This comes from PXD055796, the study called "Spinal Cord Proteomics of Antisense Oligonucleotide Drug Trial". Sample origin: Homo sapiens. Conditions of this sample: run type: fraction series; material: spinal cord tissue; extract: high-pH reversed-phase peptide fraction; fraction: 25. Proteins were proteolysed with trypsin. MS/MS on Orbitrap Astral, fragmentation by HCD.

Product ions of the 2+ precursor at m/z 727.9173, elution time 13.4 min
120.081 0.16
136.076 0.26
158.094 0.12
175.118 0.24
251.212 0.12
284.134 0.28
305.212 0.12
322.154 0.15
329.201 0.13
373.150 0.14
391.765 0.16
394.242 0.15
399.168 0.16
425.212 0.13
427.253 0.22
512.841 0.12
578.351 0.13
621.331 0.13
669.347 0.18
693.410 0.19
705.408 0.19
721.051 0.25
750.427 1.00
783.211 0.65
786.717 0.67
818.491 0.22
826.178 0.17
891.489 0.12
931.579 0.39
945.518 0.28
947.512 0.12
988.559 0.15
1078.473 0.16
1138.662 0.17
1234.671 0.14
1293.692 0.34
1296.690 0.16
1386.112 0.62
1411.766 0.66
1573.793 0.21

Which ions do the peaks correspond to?
175.118 y1; 750.427 y5; 705.408 b4; 818.491 b5; 931.579 b6; 158.094 y1-NH3; 427.253 internal VVDL; 136.076 immonium Y; 305.212 intact tag

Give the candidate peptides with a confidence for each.
[TMTpro]-SVVDLLYWR 0.98

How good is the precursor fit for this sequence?
Since the calculated m/z is 727.9200, the error works out to -3.7 ppm.

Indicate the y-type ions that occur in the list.
y1 and y5.